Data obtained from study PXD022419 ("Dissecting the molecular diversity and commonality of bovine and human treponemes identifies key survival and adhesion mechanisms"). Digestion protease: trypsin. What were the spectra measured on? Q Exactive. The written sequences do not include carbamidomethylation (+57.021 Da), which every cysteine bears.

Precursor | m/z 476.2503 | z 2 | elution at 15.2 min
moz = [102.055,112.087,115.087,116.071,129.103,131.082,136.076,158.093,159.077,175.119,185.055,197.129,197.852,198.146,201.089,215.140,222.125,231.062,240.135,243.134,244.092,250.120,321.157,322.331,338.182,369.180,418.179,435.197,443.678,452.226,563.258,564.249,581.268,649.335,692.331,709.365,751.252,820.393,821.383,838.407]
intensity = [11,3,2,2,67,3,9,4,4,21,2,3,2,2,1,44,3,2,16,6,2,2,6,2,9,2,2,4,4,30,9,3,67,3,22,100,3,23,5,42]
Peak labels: {"y1": 175.119, "y2": 338.182, "y3": 452.226, "y4": 581.268, "y5": 709.365, "y6": 838.407, "b2": 243.134, "y1-NH3": 158.093, "y2-NH3": 321.157, "y3-NH3": 435.197, "y4-H2O": 563.258, "y5-NH3": 692.331, "y6-H2O": 820.393, "y6-NH3": 821.383, "a2": 215.140, "internal EN": 244.092, "immonium E": 102.055, "immonium R-NH3": 112.087, "immonium Y": 136.076}
Possible identities: {"LEKENYR": "confident"}
Mods: none; Monoisotopic mass: 950.4821 Da; Bonds covered: 6 of 6; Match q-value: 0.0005; Source protein: ABC transporter permease (FUT82_12470, A0AAE6M8R2); Location: 479-485